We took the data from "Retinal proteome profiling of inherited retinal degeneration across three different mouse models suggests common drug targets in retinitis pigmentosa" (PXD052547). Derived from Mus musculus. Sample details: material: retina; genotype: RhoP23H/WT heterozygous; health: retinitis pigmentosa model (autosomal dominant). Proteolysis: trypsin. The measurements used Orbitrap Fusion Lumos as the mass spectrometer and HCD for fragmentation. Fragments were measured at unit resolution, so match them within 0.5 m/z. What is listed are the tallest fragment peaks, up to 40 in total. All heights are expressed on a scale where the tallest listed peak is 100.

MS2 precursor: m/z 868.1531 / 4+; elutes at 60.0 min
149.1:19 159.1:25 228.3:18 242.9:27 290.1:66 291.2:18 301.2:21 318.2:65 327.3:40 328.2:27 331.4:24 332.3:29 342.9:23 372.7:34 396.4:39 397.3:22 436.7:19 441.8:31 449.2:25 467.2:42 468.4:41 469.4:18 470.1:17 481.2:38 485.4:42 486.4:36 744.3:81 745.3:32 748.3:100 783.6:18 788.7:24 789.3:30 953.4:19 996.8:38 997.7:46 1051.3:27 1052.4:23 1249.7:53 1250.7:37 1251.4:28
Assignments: 744.3 (y7) | 372.7 (y7(2+)) | 996.8 (y28(3+)) | 1051.3 (y29(3+)) | 318.2 (b2) | 481.2 (b3) | 789.3 (b7-H2O) | 290.1 (y2 or a2) | 159.1 (imm(W)) | 745.3 (y7 13C)
Top hit: WMYPGDGPLQSNDKEQLQAGWSVHPGAQTDR with an M+1 precursor (outside chance) or WMYPGDGPLQSN(deam)DKEQLQAGWSVHPGAQTDR (outside chance) or WMYPGDGPLQSNDKEQLQAGWSVHPGAQ(deam)TDR (outside chance) or WMYPGDGPLQSNDKEQLQ(deam)AGWSVHPGAQTDR (outside chance)
Measured neutral mass: 3468.583 Da (M+1 peak)